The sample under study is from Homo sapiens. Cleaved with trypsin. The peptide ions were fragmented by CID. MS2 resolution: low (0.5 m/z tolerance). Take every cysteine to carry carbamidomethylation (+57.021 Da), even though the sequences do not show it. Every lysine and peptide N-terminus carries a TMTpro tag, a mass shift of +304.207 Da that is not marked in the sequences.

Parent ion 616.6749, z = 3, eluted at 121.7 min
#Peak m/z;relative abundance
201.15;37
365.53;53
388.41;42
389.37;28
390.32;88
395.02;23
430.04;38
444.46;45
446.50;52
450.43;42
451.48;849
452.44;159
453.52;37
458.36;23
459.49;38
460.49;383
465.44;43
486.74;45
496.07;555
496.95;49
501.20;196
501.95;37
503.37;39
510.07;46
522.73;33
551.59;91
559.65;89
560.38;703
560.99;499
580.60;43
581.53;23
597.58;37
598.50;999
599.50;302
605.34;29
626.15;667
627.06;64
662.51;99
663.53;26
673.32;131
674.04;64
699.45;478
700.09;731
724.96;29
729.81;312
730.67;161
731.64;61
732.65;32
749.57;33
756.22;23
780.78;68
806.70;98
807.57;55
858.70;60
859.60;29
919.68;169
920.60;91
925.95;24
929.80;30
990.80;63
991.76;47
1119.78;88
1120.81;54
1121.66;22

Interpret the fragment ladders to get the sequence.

Given a precursor m/z of 616.6749 and a charge of 3+, the neutral mass equals 1847.003 Da.

y fragments, read from the C-terminus, starting with one water and one proton (19.018):
y1 451.48: +432.46 = K(+304.21)
y2 598.50: +147.02 = F
y4 858.70: +260.20 = perhaps E + M, or F + L/I, or L/I + M(+15.99), or P + Y (order unknown)
y5 929.80: +71.10 = A
Beyond the last y ion, up to the whole peptide (MH+): 918.21 = a stretch of undetermined residues

b-ion series, N-terminus onward, starting at 1.007 (a proton):
b(n) 662.51: +661.50 = a stretch of undetermined residues
b(n) 749.57: +87.06 = S
b(n) 806.70: +57.13 = G
b(n) 919.68: +112.98 = L/I
b(n) 990.80: +71.12 = A
b(n) 1119.78: +128.98 = E
Mass difference, last b ion to MH+ minus H2O: 710.22 = a stretch of undetermined residues

Across the two ladders, b 1119.78 to the complement of y 598.50: 130.74 = M

Sequence with mass gaps: <gap 661.50>SGLAEMFK. L stands for leucine or isoleucine, which have the same mass.

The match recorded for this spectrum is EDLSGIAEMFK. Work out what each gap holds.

The gap of 661.50 is (tmtpro)-EDL, calculated 661.361.
Total: 1847.000 Da calculated, 1847.003 Da from the precursor.

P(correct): 0.99
Fragment annotation:
451.48 → y1
452.44 → y1 M+1
460.49 → b6++
465.44 → y5++
496.07 → b7++
551.59 → b8-H2O++
560.38 → b8++
580.60 → y2-H2O
598.50 → y2
599.50 → y2 M+1
626.15 → b9++
662.51 → b3
663.53 → b3 M+1
699.45 → b10++
749.57 → b4
806.70 → b5
807.57 → b5 M+1
858.70 → y4
859.60 → y4 M+1
919.68 → b6
920.60 → b6 M+1
929.80 → y5
990.80 → b7
991.76 → b7 M+1
1119.78 → b8
1120.81 → b8 M+1